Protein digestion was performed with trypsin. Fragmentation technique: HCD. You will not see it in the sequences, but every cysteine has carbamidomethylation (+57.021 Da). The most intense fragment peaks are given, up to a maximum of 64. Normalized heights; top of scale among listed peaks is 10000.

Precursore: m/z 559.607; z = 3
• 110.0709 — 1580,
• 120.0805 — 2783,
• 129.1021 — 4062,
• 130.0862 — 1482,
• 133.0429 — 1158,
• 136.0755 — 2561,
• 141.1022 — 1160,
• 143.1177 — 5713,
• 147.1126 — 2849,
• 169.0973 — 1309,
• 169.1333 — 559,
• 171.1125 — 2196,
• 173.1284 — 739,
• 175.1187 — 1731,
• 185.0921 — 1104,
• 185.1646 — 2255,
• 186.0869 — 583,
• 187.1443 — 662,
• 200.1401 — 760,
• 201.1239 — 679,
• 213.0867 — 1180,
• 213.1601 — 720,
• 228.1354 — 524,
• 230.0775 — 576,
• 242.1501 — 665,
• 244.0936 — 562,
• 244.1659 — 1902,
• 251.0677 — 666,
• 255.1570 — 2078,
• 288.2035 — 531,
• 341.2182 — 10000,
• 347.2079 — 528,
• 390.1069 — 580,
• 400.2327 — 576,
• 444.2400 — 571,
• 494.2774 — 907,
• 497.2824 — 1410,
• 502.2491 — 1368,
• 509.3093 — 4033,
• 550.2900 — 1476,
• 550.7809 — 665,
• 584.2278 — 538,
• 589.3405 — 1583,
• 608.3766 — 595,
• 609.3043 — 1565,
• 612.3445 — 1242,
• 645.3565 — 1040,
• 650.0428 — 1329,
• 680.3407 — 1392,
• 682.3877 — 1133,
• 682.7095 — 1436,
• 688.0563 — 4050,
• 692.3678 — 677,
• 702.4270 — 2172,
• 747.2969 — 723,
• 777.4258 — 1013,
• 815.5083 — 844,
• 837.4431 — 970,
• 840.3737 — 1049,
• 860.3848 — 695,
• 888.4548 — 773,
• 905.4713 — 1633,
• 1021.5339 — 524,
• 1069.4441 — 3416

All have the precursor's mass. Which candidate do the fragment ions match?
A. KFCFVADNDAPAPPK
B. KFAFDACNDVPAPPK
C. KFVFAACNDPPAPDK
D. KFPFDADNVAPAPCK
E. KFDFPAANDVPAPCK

KFAFDACNDVPAPPK, candidate B.

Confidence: very strong
Marked peaks: 341.2182: y3, 129.1021: y1-H2O, 509.3093: y5, 1069.4441: b9, 147.1126: y1, 120.0805: imm. F, 171.1125: y3²⁺, 255.1570: y5²⁺, 244.1659: y2, 609.3043: b5, 130.0862: y1-NH3, 680.3407: b6, 133.0429: imm. C(cam), 840.3737: b7, 837.4431: y8, 494.2774: b4, 608.3766: y6, 390.1069: int CND, 347.2079: b3